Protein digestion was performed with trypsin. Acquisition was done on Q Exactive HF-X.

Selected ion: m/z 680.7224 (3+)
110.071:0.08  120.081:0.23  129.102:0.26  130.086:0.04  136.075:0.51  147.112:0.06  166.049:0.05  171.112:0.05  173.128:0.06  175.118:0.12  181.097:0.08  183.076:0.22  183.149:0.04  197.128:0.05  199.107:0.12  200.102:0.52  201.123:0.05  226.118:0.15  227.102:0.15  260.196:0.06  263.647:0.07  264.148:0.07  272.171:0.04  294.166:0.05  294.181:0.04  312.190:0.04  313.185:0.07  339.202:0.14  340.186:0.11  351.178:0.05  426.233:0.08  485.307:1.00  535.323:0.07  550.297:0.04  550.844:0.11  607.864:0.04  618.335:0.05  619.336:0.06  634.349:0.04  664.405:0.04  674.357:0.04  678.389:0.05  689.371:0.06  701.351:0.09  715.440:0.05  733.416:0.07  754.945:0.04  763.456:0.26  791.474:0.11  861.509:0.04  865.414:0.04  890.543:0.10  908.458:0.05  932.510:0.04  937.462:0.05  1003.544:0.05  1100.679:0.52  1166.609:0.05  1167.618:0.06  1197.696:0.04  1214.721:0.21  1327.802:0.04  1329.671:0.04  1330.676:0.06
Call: AQLSDPTLNPLVLKEFVR
Confidence in the match: 99%
Close rivals: none close
Modified residues: none; Elemental formula: C93H154N24O27; Theoretical neutral mass: 2039.1415 Da; Precursor mass error: +1.9 ppm; Cleavages seen: 11 of 17; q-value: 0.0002; Stretches of unproven order: A1-Q2, S4-D5, P6-T7, P10-L11, E15-V17
Annotation: 120.081 immonium F; 175.118 y(1); 183.076 b(2)-NH3; 200.102 b(2); 294.181 internal PTL-H2O; 312.190 internal PTL; 313.185 b(3); 426.233 internal PTLN; 550.297 y(4); 550.844 y(9) 2+; 607.864 y(10) 2+; 664.405 y(11) 2+; 678.389 y(5); 754.945 y(13)-NH3 2+; 763.456 y(13) 2+; 791.474 y(6); 890.543 y(7); 1100.679 y(9); 1197.696 y(10)-NH3; 1214.721 y(10); 1327.802 y(11)